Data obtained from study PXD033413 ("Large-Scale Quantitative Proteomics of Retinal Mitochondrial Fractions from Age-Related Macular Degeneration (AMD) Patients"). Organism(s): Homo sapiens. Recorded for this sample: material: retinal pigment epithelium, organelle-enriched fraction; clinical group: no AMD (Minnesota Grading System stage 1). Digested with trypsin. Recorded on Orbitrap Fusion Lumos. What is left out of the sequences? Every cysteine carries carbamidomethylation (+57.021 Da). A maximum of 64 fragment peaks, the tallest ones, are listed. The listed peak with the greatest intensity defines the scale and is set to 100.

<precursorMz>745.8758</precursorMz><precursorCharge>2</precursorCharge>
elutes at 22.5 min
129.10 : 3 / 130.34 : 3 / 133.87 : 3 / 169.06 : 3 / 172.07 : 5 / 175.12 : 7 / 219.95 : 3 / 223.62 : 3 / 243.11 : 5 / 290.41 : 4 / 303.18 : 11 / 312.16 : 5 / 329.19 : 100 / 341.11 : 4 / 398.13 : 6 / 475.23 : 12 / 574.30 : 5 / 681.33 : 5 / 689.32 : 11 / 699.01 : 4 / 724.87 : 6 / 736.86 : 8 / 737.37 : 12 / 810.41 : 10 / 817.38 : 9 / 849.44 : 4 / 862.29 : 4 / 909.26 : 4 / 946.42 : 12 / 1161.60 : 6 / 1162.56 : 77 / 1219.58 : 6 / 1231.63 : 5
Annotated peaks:
175.12  y1+
329.19  y3+
810.41  y8+
172.07  b2+
243.11  b3+
681.33  b8+
849.44  b10+
1162.56  b13+
1219.58  b14+
312.16  y3-NH3+
1231.63  y13-NH3+
736.86  p-H2O++
737.37  p-NH3++
Assignment: NGAAGGPRPAPTDGPR (0.90)
Modified residues: none | Calculated monoisotopic mass: 1489.7386 Da | Share of listed intensity explained: 68% | Cleavages seen: 7 of 15 | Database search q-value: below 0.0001 | From protein: Ceramide synthase 4 (CERS4, Q9HA82) | Species: Homo sapiens